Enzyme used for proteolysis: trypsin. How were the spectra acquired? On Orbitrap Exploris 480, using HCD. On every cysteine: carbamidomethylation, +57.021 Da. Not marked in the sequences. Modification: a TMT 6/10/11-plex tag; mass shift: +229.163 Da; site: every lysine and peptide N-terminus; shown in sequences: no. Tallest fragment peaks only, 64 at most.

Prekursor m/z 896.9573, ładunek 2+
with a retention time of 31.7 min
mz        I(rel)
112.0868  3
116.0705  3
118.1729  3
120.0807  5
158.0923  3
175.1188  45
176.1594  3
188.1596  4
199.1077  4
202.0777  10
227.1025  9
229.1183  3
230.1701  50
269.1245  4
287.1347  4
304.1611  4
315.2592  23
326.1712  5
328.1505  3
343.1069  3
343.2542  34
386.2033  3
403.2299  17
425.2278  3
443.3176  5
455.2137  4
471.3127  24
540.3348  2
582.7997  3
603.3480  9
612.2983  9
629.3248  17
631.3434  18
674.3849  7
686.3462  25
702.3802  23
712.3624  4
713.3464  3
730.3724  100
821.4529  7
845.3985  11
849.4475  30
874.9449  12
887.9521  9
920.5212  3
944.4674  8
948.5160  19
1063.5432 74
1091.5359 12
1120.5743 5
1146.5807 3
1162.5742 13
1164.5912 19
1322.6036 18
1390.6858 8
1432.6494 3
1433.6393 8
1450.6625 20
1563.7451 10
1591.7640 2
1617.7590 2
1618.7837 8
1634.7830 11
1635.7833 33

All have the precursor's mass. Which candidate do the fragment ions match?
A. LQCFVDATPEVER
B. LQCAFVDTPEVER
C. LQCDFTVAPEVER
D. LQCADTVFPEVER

Which one? B, LQCAFVDTPEVER. Totals of matched b and y ions: 15 for A, 21 for B, 13 for C and 15 for D.

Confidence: 0.99
Peak identities: 112.0868 -> R-NH3 immonium, 120.0807 -> F immonium, 158.0923 -> y1-NH3, 175.1188 -> y1, 199.1077 -> internal TP, 227.1025 -> internal PE, 229.1183 -> internal EV, 230.1701 -> intact tag, 287.1347 -> y2-NH3, 304.1611 -> y2, 315.2592 -> a1, 326.1712 -> internal PEV, 328.1505 -> internal TPE, 343.2542 -> b1, 386.2033 -> y3-NH3, 403.2299 -> y3, 443.3176 -> a2, 455.2137 -> internal PEVE, 471.3127 -> b2, 603.3480 -> a3, 612.2983 -> y5-NH3, 629.3248 -> y5, 631.3434 -> b3, 674.3849 -> a4, 702.3802 -> b4, 712.3624 -> y6-H2O, 713.3464 -> y6-NH3, 730.3724 -> y6, 821.4529 -> a5, 845.3985 -> y7, 849.4475 -> b5, 887.9521 -> precursor-H2O 2+, 920.5212 -> a6, 944.4674 -> y8, 948.5160 -> b6, 1063.5432 -> b7, 1091.5359 -> y9, 1146.5807 -> b8-H2O, 1162.5742 -> y10, 1164.5912 -> b8, 1322.6036 -> y11, 1390.6858 -> b10, 1432.6494 -> y12-H2O, 1433.6393 -> y12-NH3, 1450.6625 -> y12, 1618.7837 -> b12